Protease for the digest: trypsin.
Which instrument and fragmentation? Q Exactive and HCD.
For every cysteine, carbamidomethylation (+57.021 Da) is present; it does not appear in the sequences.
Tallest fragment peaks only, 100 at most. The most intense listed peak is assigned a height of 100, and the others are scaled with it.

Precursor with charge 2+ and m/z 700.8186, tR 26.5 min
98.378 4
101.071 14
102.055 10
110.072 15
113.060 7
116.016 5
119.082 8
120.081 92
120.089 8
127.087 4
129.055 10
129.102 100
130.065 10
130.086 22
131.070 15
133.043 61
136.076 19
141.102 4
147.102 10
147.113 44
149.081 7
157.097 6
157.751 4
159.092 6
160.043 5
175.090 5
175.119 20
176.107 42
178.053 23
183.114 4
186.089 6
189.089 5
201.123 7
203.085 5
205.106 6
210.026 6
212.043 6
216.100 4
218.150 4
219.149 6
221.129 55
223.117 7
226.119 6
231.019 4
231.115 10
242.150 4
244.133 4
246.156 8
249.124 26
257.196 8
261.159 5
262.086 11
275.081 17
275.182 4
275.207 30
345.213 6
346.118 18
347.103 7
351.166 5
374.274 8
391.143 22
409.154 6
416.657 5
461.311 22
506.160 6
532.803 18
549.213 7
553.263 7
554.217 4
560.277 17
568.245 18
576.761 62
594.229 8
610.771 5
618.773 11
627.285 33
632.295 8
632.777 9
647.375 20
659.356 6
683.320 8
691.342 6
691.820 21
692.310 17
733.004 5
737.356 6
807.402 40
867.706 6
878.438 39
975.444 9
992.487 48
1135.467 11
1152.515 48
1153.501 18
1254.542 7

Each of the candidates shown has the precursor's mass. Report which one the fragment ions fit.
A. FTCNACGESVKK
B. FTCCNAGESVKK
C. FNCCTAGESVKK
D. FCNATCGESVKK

It's A: FTCNACGESVKK. b and y ions that find a matching peak: 15 for A, 12 for B, 7 for C and 9 for D.

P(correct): 99%
Peak annotations: 147.113 y1 +K, 275.207 y2 +K, 374.274 y3 +V, 461.311 y4 +S, 647.375 y6 +GE, 807.402 y7 +C, 878.438 y8 +A, 992.487 y9 +N, 1152.515 y10 +C, 576.761 y10^2+, 627.285 y11^2+ +T, 249.124 b2 +FT, 409.154 b3 +C, 594.229 b5 +NA, 1254.542 b11, 129.102 y1-18, 130.086 y1-17, 257.196 y2-18, 975.444 y9-17, 568.245 y10-17^2+, 231.115 b2-18, 391.143 b3-18, 221.129 a2, 691.820 precursor-18^2+, 692.310 precursor-17^2+, 186.089 int NA, 262.086 int TC, 275.081 int CN, 346.118 int CNA, 347.103 int CGE, 102.055 Imm-E, 120.081 Imm-F, 133.043 Imm-C(cam)